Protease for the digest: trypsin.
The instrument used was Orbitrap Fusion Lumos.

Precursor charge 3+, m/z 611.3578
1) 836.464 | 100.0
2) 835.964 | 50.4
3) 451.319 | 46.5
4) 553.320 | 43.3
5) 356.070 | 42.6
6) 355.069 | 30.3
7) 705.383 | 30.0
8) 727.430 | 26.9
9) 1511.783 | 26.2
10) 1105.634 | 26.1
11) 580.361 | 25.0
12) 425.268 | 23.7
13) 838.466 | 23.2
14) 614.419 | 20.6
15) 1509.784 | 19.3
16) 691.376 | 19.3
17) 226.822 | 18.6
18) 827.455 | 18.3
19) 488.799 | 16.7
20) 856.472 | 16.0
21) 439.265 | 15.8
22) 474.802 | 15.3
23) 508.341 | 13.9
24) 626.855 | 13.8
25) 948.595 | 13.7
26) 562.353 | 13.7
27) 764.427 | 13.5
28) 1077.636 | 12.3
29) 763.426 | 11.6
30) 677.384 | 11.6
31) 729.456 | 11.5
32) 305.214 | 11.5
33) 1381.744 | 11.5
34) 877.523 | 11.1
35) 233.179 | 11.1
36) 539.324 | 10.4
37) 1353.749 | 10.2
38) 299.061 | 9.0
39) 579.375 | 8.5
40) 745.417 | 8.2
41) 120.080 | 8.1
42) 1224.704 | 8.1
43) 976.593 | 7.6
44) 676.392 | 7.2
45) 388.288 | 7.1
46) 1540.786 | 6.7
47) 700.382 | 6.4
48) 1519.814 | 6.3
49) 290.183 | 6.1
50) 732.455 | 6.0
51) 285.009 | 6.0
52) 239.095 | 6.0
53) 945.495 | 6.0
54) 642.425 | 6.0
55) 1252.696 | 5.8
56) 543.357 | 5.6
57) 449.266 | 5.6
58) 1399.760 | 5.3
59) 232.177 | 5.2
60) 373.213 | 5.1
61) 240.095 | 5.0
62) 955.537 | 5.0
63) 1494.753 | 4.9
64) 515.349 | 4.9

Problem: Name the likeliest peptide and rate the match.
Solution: (+304.21)-RVVSMVEFEK(+304.21), 0.99

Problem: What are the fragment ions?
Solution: {"451.319": "y1 +K(+304.21)", "580.361": "y2 +E", "727.430": "y3 +F", "856.472": "y4 +E", "955.537": "y5 +V", "877.523": "b5", "439.265": "b5++", "976.593": "b6 +V", "488.799": "b6++", "1105.634": "b7 +E", "553.320": "b7++", "1252.696": "b8 +F", "626.855": "b8++", "1381.744": "b9 +E", "691.376": "b9++", "562.353": "y2-H2O", "838.466": "y4-H2O", "1353.749": "y9-H2O", "543.357": "b2-NH3", "642.425": "b3-NH3", "729.456": "b4-NH3", "948.595": "a6", "1077.636": "a7", "1224.704": "a8", "120.080": "imm(F)", "305.214": "whole tag"}

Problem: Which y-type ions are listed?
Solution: y1, y2, y3, y4 and y5.